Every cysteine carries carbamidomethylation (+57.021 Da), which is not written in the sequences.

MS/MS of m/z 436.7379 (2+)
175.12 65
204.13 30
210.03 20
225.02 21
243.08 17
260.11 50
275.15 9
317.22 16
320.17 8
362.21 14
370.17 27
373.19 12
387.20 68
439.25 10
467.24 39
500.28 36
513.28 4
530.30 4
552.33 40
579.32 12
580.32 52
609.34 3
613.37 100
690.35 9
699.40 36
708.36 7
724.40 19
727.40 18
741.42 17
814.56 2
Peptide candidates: {"MQLIPDR": "very high, 99%"}
Modifications: none
Chemical formula: C37H65N11O11S
Mass error: +3.1 ppm
Matched intensity: 56%
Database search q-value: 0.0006
Protein: Coagulation factor XIII B chain isoform X1 (LOC106560552, A0ABM3CBD8)
Protein's organism: Salmo salar
Precursor neutral mass: 871.461 Da
Residues the ladder does not order: P5-D6
Ion assignments: 175.12 (y1), 243.08 (b2-NH3), 260.11 (b2), 362.21 (y6-H2O^2), 370.17 (y3-NH3), 373.19 (b3), 387.20 (y3), 500.28 (y4), 613.37 (y5), 724.40 (y6-NH3), 741.42 (y6)

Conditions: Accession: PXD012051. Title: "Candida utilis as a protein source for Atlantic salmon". organism=Salmo salar. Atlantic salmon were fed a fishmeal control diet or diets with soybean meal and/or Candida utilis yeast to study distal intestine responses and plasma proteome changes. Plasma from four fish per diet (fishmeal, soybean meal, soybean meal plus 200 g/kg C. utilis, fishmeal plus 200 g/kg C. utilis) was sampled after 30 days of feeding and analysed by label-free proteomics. Sample conditions: material: blood plasma. Proteolysis: trypsin. The measurements were made on Q Exactive.